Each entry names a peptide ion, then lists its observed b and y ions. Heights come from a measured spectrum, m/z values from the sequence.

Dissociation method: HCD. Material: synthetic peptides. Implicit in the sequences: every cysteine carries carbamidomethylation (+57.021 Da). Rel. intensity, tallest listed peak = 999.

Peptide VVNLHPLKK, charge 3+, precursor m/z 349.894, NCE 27
147.113 350 y1
199.144 170 b2
243.176 100 y4(2+)
275.208 200 y2
311.705 190 y5(2+)
313.187 50 b3
368.247 120 y6(2+)
388.292 120 y3
425.269 769 y7(2+)
426.271 100 b4
474.803 929 y8(2+)
485.345 999 y4
622.404 390 y5
735.488 220 y6
849.531 160 y7

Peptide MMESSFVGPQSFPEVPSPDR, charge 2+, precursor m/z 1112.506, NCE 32
175.119 100 y1
263.088 90 b2
387.199 60 y3
392.131 100 b3
479.163 40 b4
566.195 30 b5
571.283 539 y5
670.352 160 y6
678.333 30 y12(2+)
713.263 40 b6
799.394 30 y7
812.332 20 b7
869.353 20 b8
896.447 509 y8
1043.516 130 y9
1130.548 120 y10
1258.606 30 y11
1328.565 20 b12
1355.659 370 y12
1412.680 999 y13
1511.749 290 y14
1658.817 80 y15
1745.849 30 y16

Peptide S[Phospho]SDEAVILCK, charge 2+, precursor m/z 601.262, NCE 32
147.113 280 y1
255.038 50 b2
307.143 889 y2
370.065 60 b3
420.228 819 y3
499.107 30 b4
533.312 829 y4
632.380 549 y5
703.417 659 y6
832.460 999 y7
947.487 170 y8
1034.519 60 y9

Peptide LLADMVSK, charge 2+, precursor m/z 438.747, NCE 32
147.113 60 y1
227.175 230 b2
234.145 350 y2
333.213 190 y3
464.254 170 y4
579.281 150 y5
650.318 999 y6
763.402 300 y7

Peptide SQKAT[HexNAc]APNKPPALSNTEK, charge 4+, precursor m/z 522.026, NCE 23
147.113 20 y1
216.098 200 b2
344.193 50 b3
346.185 10 y6(2+)
415.230 130 b4
432.570 120 y12(3+)
478.756 999 y9(2+)
491.246 20 y4
503.275 20 b13(3+)
542.803 20 y10(2+)
570.300 20 b15(3+)
578.278 100 y5
599.825 10 y11(2+)
624.002 50 y16(3+)
648.351 350 y12(2+)
683.870 60 y13(2+)
691.362 20 y6
859.452 160 y8
956.505 360 y9

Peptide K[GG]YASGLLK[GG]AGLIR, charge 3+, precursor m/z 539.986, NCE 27
136.074 350 imm. Y
175.119 80 y1
288.203 60 y2
386.245 330 y6(2+)
401.287 50 y3
406.208 70 b2
442.787 250 y7(2+)
458.309 519 y4
477.246 70 b3
499.329 10 y8(2+)
527.840 20 y9(2+)
529.346 999 y5
545.306 170 b8(2+)
564.278 30 b4
571.356 30 y10(2+)
580.825 60 b9(2+)
606.875 70 y11(2+)
621.299 100 b5
688.406 40 y12(2+)
734.383 400 b6
771.484 320 y6
847.467 320 b7
884.568 80 y7

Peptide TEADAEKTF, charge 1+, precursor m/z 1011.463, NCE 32
231.098 999 b2
267.134 150 y2
302.135 470 b3
395.229 989 y3
417.162 799 b4
488.199 579 b5
524.271 210 y4
595.309 190 y5
617.241 599 b6
710.336 100 y6
745.336 220 b7
846.384 979 b8

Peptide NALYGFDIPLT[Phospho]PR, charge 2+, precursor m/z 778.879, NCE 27
175.119 80 y1
186.087 280 b2
272.172 679 y2
299.171 999 b3
462.235 150 b4
519.256 70 b5
663.323 979 y5
776.407 180 y6
781.352 100 b7
891.434 240 y7
894.436 80 b8
1038.502 180 y8
1095.523 699 y9
1258.587 500 y10